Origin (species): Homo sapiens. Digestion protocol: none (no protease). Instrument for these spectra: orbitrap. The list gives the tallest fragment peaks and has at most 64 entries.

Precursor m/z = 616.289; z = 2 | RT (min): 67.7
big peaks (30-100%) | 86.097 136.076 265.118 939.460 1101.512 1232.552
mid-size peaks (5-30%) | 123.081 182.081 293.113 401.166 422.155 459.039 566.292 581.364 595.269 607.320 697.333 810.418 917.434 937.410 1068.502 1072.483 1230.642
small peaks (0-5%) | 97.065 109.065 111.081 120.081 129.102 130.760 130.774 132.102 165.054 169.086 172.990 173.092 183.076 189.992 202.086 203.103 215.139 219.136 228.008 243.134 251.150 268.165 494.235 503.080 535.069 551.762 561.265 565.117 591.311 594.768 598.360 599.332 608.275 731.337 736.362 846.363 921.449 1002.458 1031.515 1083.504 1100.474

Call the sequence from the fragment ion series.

The precursor's neutral mass is 1230.563 Da, given m/z 616.289 and charge 2+.

Here is the y series, read from the C-terminus and starting from water plus a proton (19.018):
y1 132.102: +113.084 = L/I
y ion 566.292: +434.190 = residues left unassigned
y ion 697.333: +131.041 = M
y ion 810.418: +113.085 = L/I
y ion 939.460: +129.042 = E
y ion 1068.502: +129.042 = E
Step from the last y ion to MH+: 163.07 = Y

b-ion series, N-terminus onward, starting at 1.007 (a proton):
b2 293.113: +292.106 = maybe E + Y; order not shown
b3 422.155: +129.042 = E
b ion 937.410: +515.255 = residues left unassigned
b ion 1100.474: +163.064 = Y
(MH+ - H2O) less the final b ion: 113.09 = L/I

From b 937.410, y 566.292 and the neutral mass: 271.12 = maybe D + R; order not shown

These singly charged ions give only part of the sequence: YEELM{271.12}YL. Read L as L or I.

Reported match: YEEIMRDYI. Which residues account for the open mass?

- RD: calculated 271.128, observed 271.12
Whole peptide: calculated 1230.559 Da, measured 1230.563.

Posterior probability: 0.99
Fragment matches:
939.460  y7
136.076  immonium Y
265.118  a2
86.097  immonium L/I
293.113  b2
810.418  y6
697.333  y5
1068.502  y8
1072.483  a8
422.155  b3
566.292  y4
937.410  b7
132.102  y1
921.449  y7-H2O
243.134  int(EI)
215.139  int(EI-CO)
1100.474  b8
Further peaks fit a co-eluting peptide: TERDFFMRM, 2+, precursor 616.78. Ions: y5 731.337, y6 846.363, y7 1002.458, b8 1083.504